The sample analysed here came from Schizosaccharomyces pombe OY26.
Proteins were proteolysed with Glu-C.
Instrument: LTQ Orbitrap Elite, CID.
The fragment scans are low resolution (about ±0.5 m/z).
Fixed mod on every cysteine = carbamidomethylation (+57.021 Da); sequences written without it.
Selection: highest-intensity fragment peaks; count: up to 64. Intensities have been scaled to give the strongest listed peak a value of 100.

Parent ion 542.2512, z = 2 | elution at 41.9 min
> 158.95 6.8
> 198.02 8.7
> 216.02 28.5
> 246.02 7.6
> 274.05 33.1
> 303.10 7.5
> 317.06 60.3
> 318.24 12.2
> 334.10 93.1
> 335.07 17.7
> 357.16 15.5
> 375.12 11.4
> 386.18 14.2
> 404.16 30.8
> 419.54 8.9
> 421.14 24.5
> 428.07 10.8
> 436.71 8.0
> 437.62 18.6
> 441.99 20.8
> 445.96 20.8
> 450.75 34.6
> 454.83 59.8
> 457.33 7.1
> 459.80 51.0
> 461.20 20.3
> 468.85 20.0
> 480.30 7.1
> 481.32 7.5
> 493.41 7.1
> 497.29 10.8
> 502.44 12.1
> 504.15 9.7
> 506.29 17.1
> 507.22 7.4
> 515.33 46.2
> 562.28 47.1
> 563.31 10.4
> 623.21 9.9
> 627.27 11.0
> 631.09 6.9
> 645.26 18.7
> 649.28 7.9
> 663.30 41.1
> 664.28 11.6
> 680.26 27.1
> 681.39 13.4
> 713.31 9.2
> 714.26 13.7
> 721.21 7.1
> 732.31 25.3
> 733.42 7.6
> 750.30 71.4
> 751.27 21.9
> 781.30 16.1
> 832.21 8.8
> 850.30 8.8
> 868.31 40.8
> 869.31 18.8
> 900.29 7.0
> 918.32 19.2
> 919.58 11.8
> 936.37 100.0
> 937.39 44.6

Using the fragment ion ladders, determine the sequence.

The precursor, m/z 542.2512 with charge state 2+, has neutral mass 1082.488 Da.

From the C-terminus, the y series, with water plus one proton (19.018) as its origin:
y2 334.10: +315.08 = tentatively E + W, order unknown
y3 421.14: +87.04 = S
y5 623.21: +202.07 = tentatively A + M, or D + S, or T + T, order unknown
y6 680.26: +57.05 = G
y7 781.30: +101.04 = T
y8 868.31: +87.01 = S
What is left from the last y ion to MH+: 215.19 = tentatively K/Q + S, or N + T, order unknown

The b ladder begins at 1.007 (a proton) and is read from the N-terminus:
b2 216.02: +215.01 = tentatively K/Q + S, or N + T, order unknown
b3 303.10: +87.08 = S
b4 404.16: +101.06 = T
b5 461.20: +57.04 = G
b6 562.28: +101.08 = T
b7 663.30: +101.02 = T
b8 750.30: +87.00 = S
b9 936.37: +186.07 = W
From: last b ion; to: whole peptide (MH+ - H2O); difference: 129.11 = E

The steps fix [215.01 Da]STGTTSWE, where a mass stands for residues that they leave open.

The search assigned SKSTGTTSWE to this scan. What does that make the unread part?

SK weighs 215.127, for the gap of 215.01.
The whole peptide comes to 1082.488 Da, against 1082.488 measured.

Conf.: confident, 99%
Annotation: 936.37 [b9], 334.10 [y2], 750.30 [b8], 562.28 [b6], 937.39 [b9 13C], 663.30 [b7], 868.31 [y8], 404.16 [b4], 216.02 [b2], 680.26 [y6], 732.31 [b8-H2O], 421.14 [y3], 751.27 [b8 13C], 461.20 [b5], 468.85 [b9++], 918.32 [b9-H2O], 869.31 [y8 13C], 645.26 [b7-H2O], 781.30 [y7], 386.18 [b4-H2O], 681.39 [y6 13C], 664.28 [b7 13C], 563.31 [b6 13C], 623.21 [y5], 504.15 [y4-H2O], 850.30 [y8-H2O], 198.02 [b2-H2O], 303.10 [b3], 158.95 [immonium W]